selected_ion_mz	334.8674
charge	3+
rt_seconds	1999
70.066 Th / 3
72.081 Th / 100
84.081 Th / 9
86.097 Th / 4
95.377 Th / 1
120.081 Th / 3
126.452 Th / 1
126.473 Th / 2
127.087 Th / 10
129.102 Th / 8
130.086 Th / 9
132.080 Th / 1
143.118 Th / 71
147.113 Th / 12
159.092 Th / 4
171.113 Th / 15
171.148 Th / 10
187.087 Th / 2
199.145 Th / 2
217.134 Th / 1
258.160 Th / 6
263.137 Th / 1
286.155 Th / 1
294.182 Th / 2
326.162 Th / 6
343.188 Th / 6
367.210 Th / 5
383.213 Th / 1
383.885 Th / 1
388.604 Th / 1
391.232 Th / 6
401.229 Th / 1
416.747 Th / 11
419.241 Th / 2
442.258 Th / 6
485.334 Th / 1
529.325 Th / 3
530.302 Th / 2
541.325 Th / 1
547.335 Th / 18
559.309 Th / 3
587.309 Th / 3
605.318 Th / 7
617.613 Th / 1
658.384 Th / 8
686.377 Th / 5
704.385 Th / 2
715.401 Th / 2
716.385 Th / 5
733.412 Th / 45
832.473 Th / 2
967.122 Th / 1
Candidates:
#1 AVVWRPFK, 0.99
Mods: none | Elemental formula: C50H75N13O9 | Theoretical neutral mass: 1001.5811 Da | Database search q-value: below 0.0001 | Observed mass: 1001.580 Da | Order not fixed by the main ion series: A1-V2
What each peak is:
m/z 70.066: immonium P
m/z 72.081: immonium V
m/z 84.081: immonium K-NH3
m/z 120.081: immonium F
m/z 129.102: y1-H2O
m/z 130.086: y1-NH3
m/z 143.118: a2
m/z 147.113: y1
m/z 159.092: immonium W
m/z 171.113: b2
m/z 171.148: internal-VV-CO
m/z 199.145: internal-VV
m/z 258.160: internal-VW-CO
m/z 286.155: internal-VW
m/z 294.182: y2
m/z 343.188: internal-WR
m/z 367.210: y5^2+
m/z 391.232: y3
m/z 401.229: internal-RPF
m/z 416.747: y6^2+
m/z 442.258: internal-VWR
m/z 529.325: y4-H2O
m/z 530.302: y4-NH3
m/z 541.325: internal-VVWR
m/z 547.335: y4
m/z 587.309: internal-WRPF
m/z 716.385: y5-NH3
m/z 733.412: y5
m/z 832.473: y6

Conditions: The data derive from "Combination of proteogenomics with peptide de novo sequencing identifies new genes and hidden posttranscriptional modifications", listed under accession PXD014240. Derived from Sordaria macrospora. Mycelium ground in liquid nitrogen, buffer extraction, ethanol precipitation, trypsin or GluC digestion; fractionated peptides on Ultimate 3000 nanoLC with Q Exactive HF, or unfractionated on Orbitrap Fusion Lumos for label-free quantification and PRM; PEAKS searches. Sample conditions: strain: R19027 (wild type); genotype: wild type; genome: PRJNA391581; material: mycelium; time: 7 days; medium: BMM liquid medium; method: trypsin digestion, pH 8. The peptides come from proteins digested with trypsin.